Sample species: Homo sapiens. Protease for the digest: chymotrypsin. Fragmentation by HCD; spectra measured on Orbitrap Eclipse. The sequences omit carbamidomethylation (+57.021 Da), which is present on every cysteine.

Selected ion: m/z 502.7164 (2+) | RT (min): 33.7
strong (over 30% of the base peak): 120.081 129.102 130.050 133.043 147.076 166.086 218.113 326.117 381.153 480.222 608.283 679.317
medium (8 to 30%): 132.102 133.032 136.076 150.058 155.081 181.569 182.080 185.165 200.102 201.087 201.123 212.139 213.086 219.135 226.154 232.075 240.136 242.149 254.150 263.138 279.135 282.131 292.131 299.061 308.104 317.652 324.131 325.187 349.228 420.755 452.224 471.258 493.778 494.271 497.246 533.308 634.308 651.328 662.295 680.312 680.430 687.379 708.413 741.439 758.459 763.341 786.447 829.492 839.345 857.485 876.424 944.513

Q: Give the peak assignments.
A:
imm. F 120.081
imm. C(cam) 133.043
y_1 166.086
y_2-H2O 308.104
b_3 324.131
y_2 326.117
b_4 381.153
a_5 452.224
b_5 480.222
b_6 608.283
b_7-NH3 662.295
b_7 679.317
b_8 839.345

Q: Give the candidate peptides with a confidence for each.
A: {"ADHGVQACF": "99%"}

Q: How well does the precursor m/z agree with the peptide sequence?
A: That is an error of +0.1 ppm, since the calculated m/z is 502.7164.

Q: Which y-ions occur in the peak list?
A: y1 and y2.

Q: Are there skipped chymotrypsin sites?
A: None.